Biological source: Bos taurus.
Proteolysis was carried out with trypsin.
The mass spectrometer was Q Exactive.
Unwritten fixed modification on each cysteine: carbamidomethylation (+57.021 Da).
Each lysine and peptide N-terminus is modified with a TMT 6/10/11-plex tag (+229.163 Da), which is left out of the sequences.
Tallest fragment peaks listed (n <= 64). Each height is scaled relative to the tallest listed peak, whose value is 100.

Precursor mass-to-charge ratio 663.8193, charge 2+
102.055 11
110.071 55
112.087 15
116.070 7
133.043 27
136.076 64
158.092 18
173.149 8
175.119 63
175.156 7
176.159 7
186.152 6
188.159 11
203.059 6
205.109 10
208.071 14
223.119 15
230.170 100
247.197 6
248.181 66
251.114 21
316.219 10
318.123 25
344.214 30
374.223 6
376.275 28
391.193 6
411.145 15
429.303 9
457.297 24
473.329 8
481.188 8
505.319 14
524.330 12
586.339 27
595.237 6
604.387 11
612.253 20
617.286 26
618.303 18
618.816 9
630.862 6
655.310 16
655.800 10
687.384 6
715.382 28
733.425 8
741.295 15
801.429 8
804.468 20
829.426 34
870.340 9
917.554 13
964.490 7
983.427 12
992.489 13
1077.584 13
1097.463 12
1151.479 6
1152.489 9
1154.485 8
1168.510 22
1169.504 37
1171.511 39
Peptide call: NLEENYCR
Posterior probability: 0.99
Runners-up: none in contention
Mass error: +0.3 ppm
Share of listed intensity explained: 50%
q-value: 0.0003
Source protein: Plasminogen (PLG, P06868)
Residues: 325-332
Organism: Bos taurus
Annotated peaks: y1 +R at 175.119, y4 +NYC at 612.253, y5 +E at 741.295, y6 +E at 870.340, y7 +L at 983.427, b1 +N at 344.214, b2 +L at 457.297, b3 +E at 586.339, b4 +E at 715.382, b5 +N at 829.426, b6 +Y at 992.489, y1-NH3 at 158.092, y2-NH3 at 318.123, y3-NH3 at 481.188, a1 at 316.219, a2 at 429.303, a4 at 687.384, a5 at 801.429, a6 at 964.490, parent-NH3^2 at 655.310, imm E at 102.055, imm R-NH3 at 112.087, imm C(cam) at 133.043, imm Y at 136.076, tag ion at 230.170